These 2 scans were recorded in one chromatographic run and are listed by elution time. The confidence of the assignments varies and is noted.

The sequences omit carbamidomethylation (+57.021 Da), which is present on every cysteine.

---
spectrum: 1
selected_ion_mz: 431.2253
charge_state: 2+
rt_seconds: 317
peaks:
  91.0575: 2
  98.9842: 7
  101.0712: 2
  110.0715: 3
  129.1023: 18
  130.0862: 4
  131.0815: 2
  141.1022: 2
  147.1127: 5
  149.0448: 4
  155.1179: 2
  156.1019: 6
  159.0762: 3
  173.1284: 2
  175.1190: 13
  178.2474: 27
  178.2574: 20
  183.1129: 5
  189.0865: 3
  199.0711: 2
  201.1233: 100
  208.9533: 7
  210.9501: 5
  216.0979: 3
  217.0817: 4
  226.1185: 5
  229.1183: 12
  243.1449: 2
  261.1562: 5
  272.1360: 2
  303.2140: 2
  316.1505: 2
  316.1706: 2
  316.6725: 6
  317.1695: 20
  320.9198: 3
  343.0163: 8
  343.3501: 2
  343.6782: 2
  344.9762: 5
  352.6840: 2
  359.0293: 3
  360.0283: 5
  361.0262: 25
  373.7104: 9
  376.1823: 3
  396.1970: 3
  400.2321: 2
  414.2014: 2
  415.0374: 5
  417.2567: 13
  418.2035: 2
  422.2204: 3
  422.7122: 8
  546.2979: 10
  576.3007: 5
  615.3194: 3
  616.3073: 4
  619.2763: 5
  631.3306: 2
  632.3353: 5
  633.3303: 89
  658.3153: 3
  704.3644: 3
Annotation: y1 (175.1190) | y2 (303.2140) | y3 (417.2567) | y4 (546.2979) | y5 (633.3303) | y5^2 (317.1695) | y6^2 (373.7104) | b2 (229.1183) | b3 (316.1505) | y3-NH3 (400.2321) | y5-H2O (615.3194) | y5-NH3 (616.3073) | a2 (201.1233) | precursor-H2O^2 (422.2204) | precursor-NH3^2 (422.7122) | internal SE-CO (189.0865) | internal SE-H2O (199.0711) | internal SE (217.0817) | internal NK (243.1449)
Rank 1: DISENKR (0.90)

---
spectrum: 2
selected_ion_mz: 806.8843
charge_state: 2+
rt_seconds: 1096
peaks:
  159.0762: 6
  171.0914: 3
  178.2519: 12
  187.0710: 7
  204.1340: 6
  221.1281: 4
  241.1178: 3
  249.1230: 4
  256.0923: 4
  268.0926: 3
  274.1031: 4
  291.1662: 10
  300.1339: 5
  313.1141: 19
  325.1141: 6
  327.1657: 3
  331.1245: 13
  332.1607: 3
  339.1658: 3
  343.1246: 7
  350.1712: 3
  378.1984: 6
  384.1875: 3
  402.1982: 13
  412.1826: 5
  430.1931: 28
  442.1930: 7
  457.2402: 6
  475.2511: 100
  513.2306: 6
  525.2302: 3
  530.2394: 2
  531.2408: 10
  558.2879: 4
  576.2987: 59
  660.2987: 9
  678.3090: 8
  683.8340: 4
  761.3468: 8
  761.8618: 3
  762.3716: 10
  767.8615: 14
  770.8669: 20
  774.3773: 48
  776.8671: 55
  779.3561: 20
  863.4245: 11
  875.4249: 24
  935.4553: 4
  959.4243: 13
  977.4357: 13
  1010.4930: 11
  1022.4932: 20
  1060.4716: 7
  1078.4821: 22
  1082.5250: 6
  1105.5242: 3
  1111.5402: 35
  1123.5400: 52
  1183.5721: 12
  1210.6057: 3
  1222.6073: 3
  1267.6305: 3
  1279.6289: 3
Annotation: y4 (475.2511) | y8 (863.4245) | y9 (1010.4930) | b9 (1022.4932) | y4-H2O (457.2402)
Rank 1: ETSQRFSSVDEQAK with an M+1 precursor (0.30)

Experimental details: Organism(s): Homo sapiens. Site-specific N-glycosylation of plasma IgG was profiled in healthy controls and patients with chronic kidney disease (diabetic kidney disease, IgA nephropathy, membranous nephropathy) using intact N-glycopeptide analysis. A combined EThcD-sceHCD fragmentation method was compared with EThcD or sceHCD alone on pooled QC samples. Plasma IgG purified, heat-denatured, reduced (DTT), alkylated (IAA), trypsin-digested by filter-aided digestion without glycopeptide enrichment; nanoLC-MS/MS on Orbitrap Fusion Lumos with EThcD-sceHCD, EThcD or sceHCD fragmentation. Recorded for this sample: material: blood plasma IgG; clinical group: healthy control. The proteins underwent trypsin digestion. Fragmentation by HCD; spectra measured on Orbitrap Fusion Lumos.